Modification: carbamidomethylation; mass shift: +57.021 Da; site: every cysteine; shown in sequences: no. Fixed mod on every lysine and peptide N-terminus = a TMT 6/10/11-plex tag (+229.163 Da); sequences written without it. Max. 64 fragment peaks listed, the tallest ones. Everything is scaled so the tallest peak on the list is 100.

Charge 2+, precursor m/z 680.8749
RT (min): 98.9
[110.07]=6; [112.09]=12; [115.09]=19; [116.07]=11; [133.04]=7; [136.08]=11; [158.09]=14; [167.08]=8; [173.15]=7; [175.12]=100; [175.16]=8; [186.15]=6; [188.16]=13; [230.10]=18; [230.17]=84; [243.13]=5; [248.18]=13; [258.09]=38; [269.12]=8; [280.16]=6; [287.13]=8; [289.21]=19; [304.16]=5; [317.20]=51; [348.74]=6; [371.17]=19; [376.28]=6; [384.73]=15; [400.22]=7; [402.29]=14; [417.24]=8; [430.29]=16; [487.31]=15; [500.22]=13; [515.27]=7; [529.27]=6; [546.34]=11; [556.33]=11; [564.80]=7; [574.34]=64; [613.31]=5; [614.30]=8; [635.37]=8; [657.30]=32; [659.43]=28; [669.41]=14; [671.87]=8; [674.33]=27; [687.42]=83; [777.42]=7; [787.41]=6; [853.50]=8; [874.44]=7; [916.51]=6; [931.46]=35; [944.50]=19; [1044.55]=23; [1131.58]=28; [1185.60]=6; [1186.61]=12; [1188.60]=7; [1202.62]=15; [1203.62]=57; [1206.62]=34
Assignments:
R-NH3 immonium	112.09
C(cam) immonium	133.04
y1-NH3	158.09
y1	175.12
int PC-CO	230.10
cleaved tag	230.17
int LE	243.13
int PC	258.09
y2-NH3	287.13
a1	289.21
y2	304.16
b1	317.20
int LPC	371.17
y3-NH3	400.22
a2	402.29
y3	417.24
b2	430.29
b3	487.31
int PCLE	500.22
a4	546.34
b4-H2O	556.33
b4	574.34
y5-NH3	657.30
a5	659.43
b5-H2O	669.41
precursor-H2O^2+	671.87
y5	674.33
b5	687.42
y6	787.41
y7	874.44
a7	916.51
y8	931.46
b7	944.50
y9	1044.55
Proposed peptide: SIGSLPCLER, confident, 99%
Calculated monoisotopic mass: 1359.7383 Da; Intensity explained: 70%; Cleavages seen: 8 of 9; Protein: Nischarin (Nisch, Q80TM9); Protein's organism: Mus musculus; Precursor neutral mass: 1359.735 Da; Order taken from the database: P6-C7

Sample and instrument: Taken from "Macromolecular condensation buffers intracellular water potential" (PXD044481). Species of origin: Mus musculus. Sample details: material: primary lung fibroblasts; tmt channels: control, hypoosmotic, hyperosmotic, low temperature, high temperature (duplicates) mixed in one run. Protease: trypsin. Note that the data were acquired on Q Exactive with HCD fragmentation.